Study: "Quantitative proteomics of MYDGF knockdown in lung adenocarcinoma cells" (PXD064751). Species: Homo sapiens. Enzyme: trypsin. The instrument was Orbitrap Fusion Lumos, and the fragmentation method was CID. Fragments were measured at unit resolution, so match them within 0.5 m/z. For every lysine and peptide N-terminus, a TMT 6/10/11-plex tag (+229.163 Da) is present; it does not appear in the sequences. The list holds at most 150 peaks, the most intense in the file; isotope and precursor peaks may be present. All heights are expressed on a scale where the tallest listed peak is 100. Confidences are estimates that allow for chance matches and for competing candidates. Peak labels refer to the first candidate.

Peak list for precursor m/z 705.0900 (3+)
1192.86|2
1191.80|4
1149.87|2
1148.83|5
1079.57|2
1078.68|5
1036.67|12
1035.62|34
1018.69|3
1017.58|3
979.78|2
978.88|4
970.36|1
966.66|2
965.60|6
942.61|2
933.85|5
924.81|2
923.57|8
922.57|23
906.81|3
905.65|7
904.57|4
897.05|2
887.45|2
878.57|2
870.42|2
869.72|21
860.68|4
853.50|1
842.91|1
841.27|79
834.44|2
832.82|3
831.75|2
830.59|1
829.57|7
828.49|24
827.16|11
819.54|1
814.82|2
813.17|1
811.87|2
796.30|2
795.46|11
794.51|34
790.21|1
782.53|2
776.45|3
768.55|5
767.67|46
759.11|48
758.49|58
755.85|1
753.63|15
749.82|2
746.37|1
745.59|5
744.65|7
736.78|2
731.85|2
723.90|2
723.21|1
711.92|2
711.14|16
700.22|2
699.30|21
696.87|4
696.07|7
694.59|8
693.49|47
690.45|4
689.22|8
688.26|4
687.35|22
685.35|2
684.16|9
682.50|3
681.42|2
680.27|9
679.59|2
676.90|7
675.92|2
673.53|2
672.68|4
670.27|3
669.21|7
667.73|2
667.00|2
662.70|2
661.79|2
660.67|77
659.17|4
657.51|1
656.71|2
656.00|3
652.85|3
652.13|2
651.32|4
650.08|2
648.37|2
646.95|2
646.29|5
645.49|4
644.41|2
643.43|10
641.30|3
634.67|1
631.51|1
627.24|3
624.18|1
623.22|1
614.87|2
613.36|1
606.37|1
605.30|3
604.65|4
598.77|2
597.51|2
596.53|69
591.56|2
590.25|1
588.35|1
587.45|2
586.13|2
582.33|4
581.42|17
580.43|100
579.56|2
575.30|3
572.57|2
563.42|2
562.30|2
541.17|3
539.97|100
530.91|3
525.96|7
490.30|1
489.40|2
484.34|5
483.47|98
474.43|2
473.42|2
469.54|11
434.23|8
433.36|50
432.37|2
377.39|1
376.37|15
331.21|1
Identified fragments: 376.37 y1+, 377.39 y1+ isotope, 433.36 y2+, 434.23 y2+ isotope, 483.47 b7++, 539.97 b8++, 580.43 y3+, 581.42 y3+ isotope, 596.53 b9++, 643.43 y9++, 660.67 b10++, 693.49 y4+, 694.59 y4+ isotope, 711.14 b11++, 758.49 b12-H2O++, 767.67 b12++, 794.51 y5+, 795.46 y5+ isotope, 828.49 b6+, 829.57 b6+ isotope, 841.27 b13++, 869.72 b14++, 904.57 y6-H2O+, 922.57 y6+, 923.57 y6+ isotope, 965.60 b7+, 966.66 b7+ isotope, 1035.62 y7+, 1036.67 y7+ isotope, 1078.68 b8+, 1079.57 b8+ isotope, 1148.83 y8+, 1149.87 y8+ isotope, 1191.80 b9+, 1192.86 b9+ isotope
Match: TASPLEHILQTLFGK (99%)
Mods: only the fixed ones; Monoisotopic mass: 2112.2349 Da; Error: +6.3 ppm; Source protein: Death-inducer obliterator 1 (DIDO1, Q9BTC0); Location: 1310-1324; Taxon: Homo sapiens; Precursor neutral mass: 2112.248 Da; Residues whose order the peaks leave open: T1-E6